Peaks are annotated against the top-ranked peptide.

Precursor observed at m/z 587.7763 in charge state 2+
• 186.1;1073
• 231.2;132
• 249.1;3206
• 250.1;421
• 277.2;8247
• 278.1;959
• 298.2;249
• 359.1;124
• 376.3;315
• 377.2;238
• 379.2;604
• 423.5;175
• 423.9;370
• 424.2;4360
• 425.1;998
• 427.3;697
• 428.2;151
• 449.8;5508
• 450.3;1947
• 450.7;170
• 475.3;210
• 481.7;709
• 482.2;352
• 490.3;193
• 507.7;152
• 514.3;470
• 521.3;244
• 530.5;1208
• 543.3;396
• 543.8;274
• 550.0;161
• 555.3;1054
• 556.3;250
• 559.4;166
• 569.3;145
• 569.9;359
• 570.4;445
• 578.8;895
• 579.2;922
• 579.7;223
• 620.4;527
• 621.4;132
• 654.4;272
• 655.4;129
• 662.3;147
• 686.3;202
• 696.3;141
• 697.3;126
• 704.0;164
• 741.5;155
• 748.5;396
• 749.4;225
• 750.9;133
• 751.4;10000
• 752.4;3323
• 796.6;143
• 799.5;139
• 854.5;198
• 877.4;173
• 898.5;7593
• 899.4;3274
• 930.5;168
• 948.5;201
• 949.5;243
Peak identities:
* 751.4 = y7
* 277.2 = b2
* 898.5 = y8
* 449.8 = y8++
* 424.2 = b3
* 752.4 = y7 iso1
* 899.4 = y8 iso1
* 249.1 = a2
* 555.3 = y5
* 425.1 = b3 iso1
* 578.8 = p-H2O++
* 427.3 = y4
* 620.4 = b5
* 514.3 = y9++
* 748.5 = b6
* 376.3 = y7++
* 654.4 = y6
* 556.3 = y5 iso1
* 298.2 = y3
* 521.3 = b4
* 749.4 = b6 iso1
* 428.2 = y4 iso1
* 621.4 = b5 iso1
* 655.4 = y6 iso1
Peptide matches:
1. FEFPVQEHAA [0.99]
Calculated mass: 1173.5455 Da; Error: -6.3 ppm; Share of listed intensity explained: 78%; Backbone bonds with an ion: 7 of 9; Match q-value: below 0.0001; Neutral mass: 1173.538 Da; Residues whose order the peaks leave open: H8-A10

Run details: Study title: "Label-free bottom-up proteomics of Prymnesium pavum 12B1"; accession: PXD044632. Material from Prymnesium parvum was analysed. The sample: strain: 12B1; material: lyophilized cell pellet; extract: tryptic peptides (urea/SDS lysate). The proteins underwent trypsin digestion. Peptides were fragmented with CID and the spectra were recorded on Orbitrap Fusion. Fragment m/z values are accurate only to about 0.5.